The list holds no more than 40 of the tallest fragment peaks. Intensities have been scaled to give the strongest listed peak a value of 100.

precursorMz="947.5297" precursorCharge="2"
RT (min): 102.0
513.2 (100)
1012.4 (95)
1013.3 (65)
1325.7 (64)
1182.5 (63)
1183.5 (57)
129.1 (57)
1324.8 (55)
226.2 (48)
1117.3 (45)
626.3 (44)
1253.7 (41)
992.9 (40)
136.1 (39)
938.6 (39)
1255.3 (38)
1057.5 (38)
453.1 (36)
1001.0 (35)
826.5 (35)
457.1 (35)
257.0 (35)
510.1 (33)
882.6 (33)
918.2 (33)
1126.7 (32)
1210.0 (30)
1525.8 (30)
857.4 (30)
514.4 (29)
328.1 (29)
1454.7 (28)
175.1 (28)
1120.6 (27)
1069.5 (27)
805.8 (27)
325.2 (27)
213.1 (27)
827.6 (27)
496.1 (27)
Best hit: LGGAAAEAAGIWSIIPLQR
Certainty: very likely, 90%
Monoisotopic mass: 1893.0472 Da
Precursor error: -1.3 ppm
Matched intensity: 42%
Cleavages seen: 8 of 18
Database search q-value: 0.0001
Precursor neutral mass: 1893.045 Da
Peak labels: 175.1 y1, 496.1 y4-NH3, 513.2 y4, 514.4 y4 iso1, 626.3 y5, 826.5 y7, 938.6 prec-H2O^2, 1012.4 y8, 1013.3 y8 iso1, 1182.5 y10, 1183.5 y10 iso1, 1253.7 y11, 1324.8 y12

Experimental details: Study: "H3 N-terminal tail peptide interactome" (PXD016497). The sample originates from Xenopus laevis. Conditions of this sample: material: egg extract; extract: biotinylated H3.3 N-terminal tail peptide pull-down, streptavidin beads. The digesting enzyme was trypsin. The measurements used Orbitrap Fusion as the mass spectrometer and HCD for fragmentation. MS2 resolution: low (0.5 m/z tolerance).